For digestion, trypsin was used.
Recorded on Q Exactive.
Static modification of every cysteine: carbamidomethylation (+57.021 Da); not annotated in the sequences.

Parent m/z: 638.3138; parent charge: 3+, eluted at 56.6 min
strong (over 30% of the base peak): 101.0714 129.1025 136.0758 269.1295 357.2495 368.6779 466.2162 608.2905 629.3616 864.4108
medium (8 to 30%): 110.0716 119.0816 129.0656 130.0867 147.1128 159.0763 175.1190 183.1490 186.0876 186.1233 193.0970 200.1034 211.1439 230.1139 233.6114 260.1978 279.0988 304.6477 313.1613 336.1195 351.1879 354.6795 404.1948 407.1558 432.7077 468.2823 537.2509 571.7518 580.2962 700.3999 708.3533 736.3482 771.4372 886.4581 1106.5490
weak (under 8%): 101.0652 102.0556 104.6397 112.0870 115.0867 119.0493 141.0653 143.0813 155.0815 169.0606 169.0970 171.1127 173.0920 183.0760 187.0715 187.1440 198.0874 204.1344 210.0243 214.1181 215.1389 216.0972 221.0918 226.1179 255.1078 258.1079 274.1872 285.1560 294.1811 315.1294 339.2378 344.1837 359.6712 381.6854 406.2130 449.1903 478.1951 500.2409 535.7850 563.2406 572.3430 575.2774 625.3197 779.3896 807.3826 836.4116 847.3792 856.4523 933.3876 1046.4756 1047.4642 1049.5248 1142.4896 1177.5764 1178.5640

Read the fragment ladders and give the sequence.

The precursor at m/z 638.3138, charge 3+, has a neutral mass of 1911.920 Da.

Starting from water plus a proton (19.018), the y series reads from the C-terminus:
y1 147.1128: +128.0950 = K
y2 260.1978: +113.0850 = L/I
y3 357.2495: +97.0517 = P
y5 572.3430: +215.0935 = a mass that would fit N + T, or Q + S
y6 629.3616: +57.0186 = G
y7 700.3999: +71.0383 = A
y8 771.4372: +71.0373 = A
y9 886.4581: +115.0209 = D
y10 1049.5248: +163.0667 = Y
y11 1106.5490: +57.0242 = G
y12 1177.5764: +71.0274 = A
Mass difference, last y ion to MH+: 735.35 = an unresolved gap

The b ladder begins at 1.007 (a proton) and is read from the N-terminus:
b? 351.1879: +350.1806 = an unresolved gap
b? 466.2162: +115.0283 = D
b? 537.2509: +71.0347 = A
b? 608.2905: +71.0396 = A
b? 736.3482: +128.0577 = Q
b? 807.3826: +71.0344 = A
b? 864.4108: +57.0282 = G
b? 1142.4896: +278.0788 = a mass that would fit D + Y, or M + M(+15.99)

These singly charged ions give only part of the sequence: <gap 350.1806>DAAQAGYDAAG<gap 215.0935>PLK. Each L may be isoleucine.

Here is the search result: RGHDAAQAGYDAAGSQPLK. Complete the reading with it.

The gap of 350.1806 is RGH, calculated 350.181.
The gap of 215.0935 is SQ, calculated 215.091.
The whole peptide comes to 1911.919 Da, against 1911.920 measured.

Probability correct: 99%
Fragment matches:
147.1128 → y1+
260.1978 → y2+
357.2495 → y3+
572.3430 → y5+
629.3616 → y6+
700.3999 → y7+
771.4372 → y8+
886.4581 → y9+
1049.5248 → y10+
1106.5490 → y11+
1177.5764 → y12+
351.1879 → b3+
466.2162 → b4+
233.6114 → b4++
537.2509 → b5+
269.1295 → b5++
608.2905 → b6+
304.6477 → b6++
736.3482 → b7+
368.6779 → b7++
807.3826 → b8+
404.1948 → b8++
864.4108 → b9+
432.7077 → b9++
1142.4896 → b11+
571.7518 → b11++
129.1025 → y1-H2O+
130.0867 → y1-NH3+
339.2378 → y3-H2O+
468.2823 → y4-NH3+
580.2962 → y12-H2O++
449.1903 → b4-NH3+
359.6712 → b7-H2O++
847.3792 → b9-NH3+
563.2406 → b11-NH3++
708.3533 → a7+
779.3896 → a8+
836.4116 → a9+
115.0867 → internal AA-CO
129.0656 → internal AG
143.0813 → internal AA
159.0763 → internal DA-CO
183.1490 → internal PL-CO
187.0715 → internal DA
193.0970 → internal GY-CO
198.0874 → internal SQ-H2O
200.1034 → internal AQ
211.1439 → internal PL
216.0972 → internal SQ
221.0918 → internal GY
226.1179 → internal QP
258.1079 → internal DAA
279.0988 → internal YD
315.1294 → internal DAAG
336.1195 → internal GYD
407.1558 → internal AGYD
101.0714 → Q immonium
110.0716 → H immonium
112.0870 → R-NH3 immonium
136.0758 → Y immonium